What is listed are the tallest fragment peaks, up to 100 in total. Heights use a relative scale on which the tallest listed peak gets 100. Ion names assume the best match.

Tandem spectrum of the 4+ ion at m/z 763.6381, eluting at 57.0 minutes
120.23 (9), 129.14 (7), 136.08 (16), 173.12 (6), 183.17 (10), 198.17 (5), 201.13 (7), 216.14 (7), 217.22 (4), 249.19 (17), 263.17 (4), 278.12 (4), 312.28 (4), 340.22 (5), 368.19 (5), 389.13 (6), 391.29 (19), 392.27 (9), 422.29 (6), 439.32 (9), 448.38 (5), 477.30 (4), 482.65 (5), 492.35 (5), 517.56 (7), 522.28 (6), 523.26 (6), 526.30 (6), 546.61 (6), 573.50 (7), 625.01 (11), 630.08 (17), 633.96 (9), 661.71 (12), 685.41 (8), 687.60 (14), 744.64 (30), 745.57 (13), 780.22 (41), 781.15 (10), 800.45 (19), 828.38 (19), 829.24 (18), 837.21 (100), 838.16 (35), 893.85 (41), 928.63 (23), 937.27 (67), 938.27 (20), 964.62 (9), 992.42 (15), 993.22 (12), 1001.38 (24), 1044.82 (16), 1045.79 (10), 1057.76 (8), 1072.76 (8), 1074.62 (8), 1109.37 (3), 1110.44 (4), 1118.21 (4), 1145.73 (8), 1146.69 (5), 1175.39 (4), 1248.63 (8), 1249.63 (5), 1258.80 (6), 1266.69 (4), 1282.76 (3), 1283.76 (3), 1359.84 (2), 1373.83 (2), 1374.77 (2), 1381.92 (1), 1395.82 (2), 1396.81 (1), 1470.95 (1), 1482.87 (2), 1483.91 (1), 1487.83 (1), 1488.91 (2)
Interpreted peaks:
- 120.23: immonium F
- 136.08: immonium Y
- 340.22: a4
- 368.19: b4
- 391.29: y3
- 422.29: b5-17
- 439.32: b5
- 492.35: y4
- 522.28: b6-18
- 573.50: y10^2+
- 625.01: y17^3+ or b12-18^2+
- 630.08: y11^2+
- 633.96: b12^2+
- 685.41: b7-18
- 687.60: y12^2+
- 744.64: y13^2+
- 780.22: y14^2+
- 800.45: b8-17
- 837.21: y15^2+
- 893.85: y16^2+
- 937.27: y17^2+
- 964.62: b9
- 992.42: y18-18^2+ or y18-17^2+
- 1001.38: y18^2+
- 1044.82: y19^2+
- 1074.62: y9
- 1118.21: y20^2+
- 1145.73: y10
- 1146.69: y10 M+1
- 1175.39: y21^2+
- 1248.63: b12-18
- 1258.80: y11
- 1266.69: b12
- 1373.83: y12
- 1374.77: y12 M+1
- 1487.83: y13
Peptide: VGPNATYNFSQSLNANDLANSRPKTPFK
Estimated probability: 99%
Calculated monoisotopic mass: 3050.5210 Da
Error: +0.8 ppm
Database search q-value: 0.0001
Order not fixed by the main ion series: V1-N4, T6-Y7, N20-K24, P26-K28

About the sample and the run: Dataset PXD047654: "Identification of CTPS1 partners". The biological material was derived from Homo sapiens. Sample conditions: strain: HEK293T; material: cells; extract: GFP-Trap immunoprecipitate, on-bead tryptic digest. Digestion of the proteins employed trypsin. MS instrument: Orbitrap Fusion | fragmentation: HCD. Fragment masses are of low resolution, good to about 0.5 m/z.